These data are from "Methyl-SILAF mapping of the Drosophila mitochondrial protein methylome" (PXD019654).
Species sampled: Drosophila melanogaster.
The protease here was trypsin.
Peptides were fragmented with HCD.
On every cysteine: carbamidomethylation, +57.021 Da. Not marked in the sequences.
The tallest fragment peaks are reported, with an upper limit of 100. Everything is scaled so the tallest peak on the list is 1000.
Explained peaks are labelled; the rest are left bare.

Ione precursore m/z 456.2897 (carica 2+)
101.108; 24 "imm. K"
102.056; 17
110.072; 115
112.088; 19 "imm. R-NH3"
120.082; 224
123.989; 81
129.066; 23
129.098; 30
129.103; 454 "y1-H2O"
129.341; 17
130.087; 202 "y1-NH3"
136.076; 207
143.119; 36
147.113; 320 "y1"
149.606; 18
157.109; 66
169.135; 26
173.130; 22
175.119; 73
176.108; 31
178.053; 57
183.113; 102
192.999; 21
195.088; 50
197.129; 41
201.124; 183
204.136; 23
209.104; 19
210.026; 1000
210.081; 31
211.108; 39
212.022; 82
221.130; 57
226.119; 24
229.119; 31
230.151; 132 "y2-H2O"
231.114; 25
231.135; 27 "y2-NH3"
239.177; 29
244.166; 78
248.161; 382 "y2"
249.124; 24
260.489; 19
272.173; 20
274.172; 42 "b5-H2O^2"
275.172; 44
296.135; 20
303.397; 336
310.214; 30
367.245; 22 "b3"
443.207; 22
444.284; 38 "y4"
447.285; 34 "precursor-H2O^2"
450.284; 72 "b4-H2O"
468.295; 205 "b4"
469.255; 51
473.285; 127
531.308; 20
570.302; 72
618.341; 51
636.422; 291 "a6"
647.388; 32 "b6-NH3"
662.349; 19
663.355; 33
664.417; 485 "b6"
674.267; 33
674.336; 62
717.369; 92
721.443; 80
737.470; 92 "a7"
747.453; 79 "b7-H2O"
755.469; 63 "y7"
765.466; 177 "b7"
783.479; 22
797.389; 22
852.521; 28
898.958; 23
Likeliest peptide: RPITPVTK
P(correct): 0.95
Elemental formula: C41H74N12O11 | Precursor error: +5.3 ppm | Bonds covered: 5 of 7 | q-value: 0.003 | Protein match: Alpha-galactosidase (CT24026, Q7K127) | Protein positions: 335-342 | Taxon: Drosophila melanogaster | Measured neutral mass: 910.565 Da